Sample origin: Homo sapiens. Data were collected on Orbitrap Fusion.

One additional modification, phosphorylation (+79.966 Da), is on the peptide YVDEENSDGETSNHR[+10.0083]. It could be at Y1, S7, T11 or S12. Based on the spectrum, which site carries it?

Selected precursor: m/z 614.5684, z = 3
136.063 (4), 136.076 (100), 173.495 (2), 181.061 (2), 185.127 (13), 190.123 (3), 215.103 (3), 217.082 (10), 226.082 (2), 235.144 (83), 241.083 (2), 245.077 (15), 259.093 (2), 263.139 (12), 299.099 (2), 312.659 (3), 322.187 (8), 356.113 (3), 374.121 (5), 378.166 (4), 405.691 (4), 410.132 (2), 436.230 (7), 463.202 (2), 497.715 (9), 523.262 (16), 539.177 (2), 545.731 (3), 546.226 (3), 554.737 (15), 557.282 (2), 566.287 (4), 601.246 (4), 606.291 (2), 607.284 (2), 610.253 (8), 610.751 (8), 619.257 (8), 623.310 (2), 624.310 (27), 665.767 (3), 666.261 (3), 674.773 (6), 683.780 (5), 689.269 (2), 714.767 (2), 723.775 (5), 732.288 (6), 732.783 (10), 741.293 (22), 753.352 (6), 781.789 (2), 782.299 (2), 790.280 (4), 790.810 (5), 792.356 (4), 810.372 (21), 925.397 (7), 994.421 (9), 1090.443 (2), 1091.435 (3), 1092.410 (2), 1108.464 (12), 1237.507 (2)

Fits S7, not T11: y5+ at 624.310, y7+ at 810.372 and y8+ at 925.397. The ions y4+ at 523.262, y5+ at 624.310 and y7+ at 810.372 fit S7 and not S12. b2+ at 263.139, b3+ at 378.166 and y13++ at 790.280: consistent with S7, not with Y1. Site assignment: S7 (YVDEENS[+79.9663]DGETSNHR[+10.0083]).

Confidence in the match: very strong
Peak identities: {"y1+": 185.127, "y2+": 322.187, "y3+": 436.230, "y4+": 523.262, "y5+": 624.310, "y5++": 312.659, "y6+": 753.352, "y7+": 810.372, "y7++": 405.691, "y8+": 925.397, "y8++": 463.202, "y13++": 790.280, "b2+": 263.139, "b3+": 378.166, "y5-NH3+": 607.284, "y7-H2O+": 792.356, "y9-H3PO4+": 994.421, "y9-H3PO4++": 497.715, "y10-H3PO4+": 1108.464, "y10-H3PO4++": 554.737, "y11-H3PO4+": 1237.507, "y11-H3PO4++": 619.257, "y12-H3PO4++": 683.780, "y13-H3PO4++": 741.293, "b6-H2O+": 732.288, "a2+": 235.144, "int(VD)": 215.103, "int(DE-CO)": 217.082, "int(EE-H2O)": 241.083, "int(DE)": 245.077, "int(EE)": 259.093, "int(DEE-H2O)": 356.113, "int(DEE)": 374.121, "Imm-Y": 136.076}